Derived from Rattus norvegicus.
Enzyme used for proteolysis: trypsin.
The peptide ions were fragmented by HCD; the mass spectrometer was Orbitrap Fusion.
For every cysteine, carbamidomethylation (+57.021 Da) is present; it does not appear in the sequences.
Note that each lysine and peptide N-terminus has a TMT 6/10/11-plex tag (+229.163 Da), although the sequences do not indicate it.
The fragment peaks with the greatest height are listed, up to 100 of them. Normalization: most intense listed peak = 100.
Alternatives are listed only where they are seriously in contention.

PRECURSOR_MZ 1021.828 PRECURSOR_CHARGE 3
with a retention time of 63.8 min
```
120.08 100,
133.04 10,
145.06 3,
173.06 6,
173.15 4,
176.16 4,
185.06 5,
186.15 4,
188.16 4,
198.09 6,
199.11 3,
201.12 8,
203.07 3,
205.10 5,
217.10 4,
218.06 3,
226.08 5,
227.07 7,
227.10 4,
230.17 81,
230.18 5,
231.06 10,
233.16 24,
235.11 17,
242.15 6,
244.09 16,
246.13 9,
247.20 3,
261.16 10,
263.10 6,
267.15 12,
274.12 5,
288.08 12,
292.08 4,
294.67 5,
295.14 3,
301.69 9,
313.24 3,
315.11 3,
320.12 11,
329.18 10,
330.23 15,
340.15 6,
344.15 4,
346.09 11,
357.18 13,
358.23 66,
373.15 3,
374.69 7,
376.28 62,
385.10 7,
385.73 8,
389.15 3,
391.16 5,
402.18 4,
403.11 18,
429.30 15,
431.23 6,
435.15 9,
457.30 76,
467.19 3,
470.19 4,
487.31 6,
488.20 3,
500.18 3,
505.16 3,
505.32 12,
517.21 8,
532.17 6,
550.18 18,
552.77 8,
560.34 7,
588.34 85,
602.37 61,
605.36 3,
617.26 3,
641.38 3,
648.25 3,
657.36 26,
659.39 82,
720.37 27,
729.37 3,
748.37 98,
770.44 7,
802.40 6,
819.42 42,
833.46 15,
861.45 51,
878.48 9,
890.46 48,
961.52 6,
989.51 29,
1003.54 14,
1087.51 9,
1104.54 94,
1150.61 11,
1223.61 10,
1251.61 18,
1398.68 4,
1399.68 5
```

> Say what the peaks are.
imm F (120.08), imm C(cam) (133.04), internal-GD-28 (145.06), internal-GD (173.06), internal-PE-28 (199.11), internal-DD-28 (203.07), internal-FG (205.10), internal-CG (218.06), internal-PE (227.10), whole tag (230.17), internal-DD (231.06), internal-IF-28 (233.16), internal-DF-28 (235.11), internal-LQ (242.15), internal-QD (244.09), internal-CL-28 (246.13), internal-IF (261.16), internal-DF (263.10), internal-FF-28 (267.15), internal-CL (274.12), internal-GDD (288.08), internal-MC (292.08), internal-FF (295.14), y3^2 (301.69), internal-CGP (315.11), internal-FGD (320.12), a1 (330.23), internal-DDI (344.15), internal-DDD (346.09), internal-LQD (357.18), b1 (358.23), y1 (376.28), internal-QDF (391.16), internal-CLQ (402.18), internal-GDDD (403.11), a2 (429.30), internal-FGDD (435.15), b2 (457.30), internal-DFFG (467.19), y2-18 (487.31), y2 (505.32), internal-CLQD (517.21), a3 (560.34), b3 (588.34), y3 (602.37), y4-18 (641.38), y4 (659.39), a4 (720.37), b4 (748.37), y5-17 (802.40), y5 (819.42), a5 (833.46), b5 (861.45), y6 (890.46), a6 (961.52), b6 (989.51), y7 (1003.54), b7-17 (1087.51), b7 (1104.54), y8 (1150.61), a8 (1223.61), b8 (1251.61), b9 (1398.68), b9 isotope (1399.68)

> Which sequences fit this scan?
QVMCLQDFFGDDDIFIACGPEK
Est. probability: 99%

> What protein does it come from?
Serine/threonine-protein kinase DCLK1 (Dclk1, A0A8I5ZWQ8), residues 241 to 262.